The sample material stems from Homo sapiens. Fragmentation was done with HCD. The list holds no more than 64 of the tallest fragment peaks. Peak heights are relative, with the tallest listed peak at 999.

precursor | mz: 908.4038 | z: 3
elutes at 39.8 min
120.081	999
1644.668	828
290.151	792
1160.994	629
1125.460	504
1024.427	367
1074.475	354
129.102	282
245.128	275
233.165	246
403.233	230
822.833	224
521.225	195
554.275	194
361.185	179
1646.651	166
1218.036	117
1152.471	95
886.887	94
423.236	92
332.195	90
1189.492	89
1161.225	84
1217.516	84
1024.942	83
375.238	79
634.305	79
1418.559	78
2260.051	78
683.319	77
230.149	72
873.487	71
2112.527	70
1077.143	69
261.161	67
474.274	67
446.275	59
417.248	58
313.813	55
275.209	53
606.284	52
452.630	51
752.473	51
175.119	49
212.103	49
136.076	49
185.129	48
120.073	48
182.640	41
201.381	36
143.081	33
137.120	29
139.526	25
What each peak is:
m/z 175.119: y1
m/z 423.236: y3
m/z 554.275: y4
m/z 683.319: y5
m/z 1074.475: y9
m/z 1189.492: y10
m/z 1418.559: y12
m/z 1644.668: y14
m/z 822.833: y14^2
m/z 886.887: y15^2
m/z 1024.427: y18^2
m/z 1125.460: y20^2
m/z 1160.994: y21^2
m/z 1217.516: y22^2
m/z 143.081: b2
m/z 290.151: b3
m/z 403.233: b4
m/z 474.274: b5
m/z 1152.471: y21-NH3^2
m/z 375.238: a4
m/z 446.275: a5
m/z 185.129: internal IA
m/z 230.149: internal TK
m/z 233.165: internal FI-CO
m/z 261.161: internal FI
m/z 332.195: internal AFI
m/z 120.081: F immonium
m/z 136.076: Y immonium
Best hit: AAFIASDSSTKPENDDGGNYEMFTR
Confidence: near certain
Modifications: none | Theoretical neutral mass: 2722.1817 Da | Precursor error: +2.9 ppm | Protein match: N(6)-adenine-specific methyltransferase METTL4 (METTL4, Q8N3J2) | Measured neutral mass: 2722.190 Da | Order not fixed by the main ion series: S6-D7, S8-T10, P12-E13, N14-D15, G17-Y20, F23-T24